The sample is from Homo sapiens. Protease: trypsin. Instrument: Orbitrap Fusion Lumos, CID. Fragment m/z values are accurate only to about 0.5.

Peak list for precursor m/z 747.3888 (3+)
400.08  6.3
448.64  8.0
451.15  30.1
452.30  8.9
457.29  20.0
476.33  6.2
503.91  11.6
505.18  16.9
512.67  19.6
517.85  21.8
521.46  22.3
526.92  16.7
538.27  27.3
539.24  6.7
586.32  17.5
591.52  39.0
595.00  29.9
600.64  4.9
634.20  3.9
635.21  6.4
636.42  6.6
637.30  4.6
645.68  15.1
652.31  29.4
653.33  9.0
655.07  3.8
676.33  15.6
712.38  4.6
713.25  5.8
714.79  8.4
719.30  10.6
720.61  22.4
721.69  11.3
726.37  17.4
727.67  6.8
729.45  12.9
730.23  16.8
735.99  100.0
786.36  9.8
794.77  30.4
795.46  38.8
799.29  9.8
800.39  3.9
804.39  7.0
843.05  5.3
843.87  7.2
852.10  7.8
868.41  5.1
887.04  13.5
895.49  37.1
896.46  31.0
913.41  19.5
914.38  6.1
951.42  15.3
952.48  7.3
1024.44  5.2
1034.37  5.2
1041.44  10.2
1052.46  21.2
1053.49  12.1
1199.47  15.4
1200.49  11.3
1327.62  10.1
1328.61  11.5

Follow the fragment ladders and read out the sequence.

The precursor, m/z 747.3888 with charge state 3+, has neutral mass 2239.145 Da.

Starting from water plus a proton (19.018), the y series reads from the C-terminus:
y1 451.15: +432.13 = K(+304.21)
y2 538.27: +87.12 = S
y3 652.31: +114.04 = N
y4 799.29: +146.98 = a mass that would fit F, or M(+15.99)
y5 913.41: +114.12 = N
y6 1041.44: +128.03 = Q
The last y ion falls 1198.71 short of MH+, which corresponds to an open gap

b series | from N-terminus | start H+ (1.007):
b2 505.18: +504.17 = a gap that may be A + E, or C + P, or L/I + S, or T + V, after taking off the terminal +304.21 (this step gives no order)
b? 804.39: +299.21 = a gap that may be L/I + W (this step gives no order)
b? 951.42: +147.03 = F
b? 1052.46: +101.04 = T
b? 1199.47: +147.01 = F
b? 1327.62: +128.15 = Q

That gives [gap 504.17][gap 299.21]FTFQN[gap 146.98]NSK[+304.2071]; these steps do not settle the rest.

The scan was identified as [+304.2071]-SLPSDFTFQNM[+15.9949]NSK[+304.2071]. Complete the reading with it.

- [+304.2071]-SL: calculated 504.323, observed 504.17
- PSD: calculated 299.112, observed 299.21
- M[+15.9949]: calculated 147.035, observed 146.98
Peptide mass: 2239.144 Da (calculated).

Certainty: 0.99
Assigned peaks: 591.52 b8-H2O++, 895.49 b13++, 794.77 b11++, 451.15 y1, 595.00 y7++, 652.31 y3, 538.27 y2, 521.46 y6++, 517.85 b7-H2O++, 1052.46 b7, 457.29 y5++, 913.41 y5, 505.18 b2, 526.92 b7++, 1199.47 b8, 951.42 b6, 645.68 y8++, 1053.49 b7 isotope, 1200.49 b8 isotope, 719.30 y9++, 1041.44 y6, 1327.62 b9, 799.29 y4, 786.36 b5-H2O, 653.33 y3 isotope, 452.30 y1 isotope, 852.10 b12++, 952.48 b6 isotope, 804.39 b5, 539.24 y2 isotope, 636.42 y8-H2O++, 635.21 y3-NH3, 400.08 y4++, 914.38 y5 isotope, 843.05 b12-H2O++, 1034.37 b7-H2O, 868.41 y12++, 712.38 b10-H2O++, 800.39 y4 isotope, 634.20 y3-H2O